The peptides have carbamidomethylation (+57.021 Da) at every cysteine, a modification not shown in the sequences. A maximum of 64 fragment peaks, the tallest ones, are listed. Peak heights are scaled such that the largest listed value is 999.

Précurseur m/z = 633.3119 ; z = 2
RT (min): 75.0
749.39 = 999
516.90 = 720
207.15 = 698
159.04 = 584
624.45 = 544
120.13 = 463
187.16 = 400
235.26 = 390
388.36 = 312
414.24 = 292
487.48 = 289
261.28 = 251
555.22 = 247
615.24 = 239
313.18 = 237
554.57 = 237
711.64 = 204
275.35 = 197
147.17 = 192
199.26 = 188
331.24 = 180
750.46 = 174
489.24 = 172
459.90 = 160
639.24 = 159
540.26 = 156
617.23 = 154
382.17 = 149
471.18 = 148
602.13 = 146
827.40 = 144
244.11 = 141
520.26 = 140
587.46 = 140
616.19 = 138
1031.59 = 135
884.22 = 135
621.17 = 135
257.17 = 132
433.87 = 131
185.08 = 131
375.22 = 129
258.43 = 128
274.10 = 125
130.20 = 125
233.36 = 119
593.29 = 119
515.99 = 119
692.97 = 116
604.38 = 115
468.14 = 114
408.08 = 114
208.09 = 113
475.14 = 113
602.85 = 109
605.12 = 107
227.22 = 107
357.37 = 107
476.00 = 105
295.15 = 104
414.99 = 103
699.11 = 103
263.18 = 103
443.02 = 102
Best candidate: DASGWFDVLQK [99%]
Modifications: none; Mass error: +0.4 ppm; Matched intensity: 33%; Bonds covered: 8 of 10; Protein's organism: Mus musculus; Observed mass: 1264.609 Da
Peak annotations: F immonium (120.13), y1-NH3 (130.20), y1 (147.17), b2 (187.16), y2-H2O or b3-NH3 (257.17), b3 (274.10), y2 (275.35), b4-H2O (313.18), b4 (331.24), y3 (388.36), y4 (487.48), p-H2O^2 (624.45), y6 (749.39), y6 M+1 (750.46)

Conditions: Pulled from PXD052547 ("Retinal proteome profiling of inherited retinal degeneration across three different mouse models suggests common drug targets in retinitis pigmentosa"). The sample derives from Mus musculus. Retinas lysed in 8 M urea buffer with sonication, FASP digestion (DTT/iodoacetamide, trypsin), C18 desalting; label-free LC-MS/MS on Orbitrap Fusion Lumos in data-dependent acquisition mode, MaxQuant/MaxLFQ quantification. Recorded for this sample: material: retina; genotype: RhoP23H/WT heterozygous; health: retinitis pigmentosa model (autosomal dominant). Proteolysis: trypsin. Data were collected with HCD fragmentation on Orbitrap Fusion Lumos. Fragment m/z values are accurate only to about 0.5.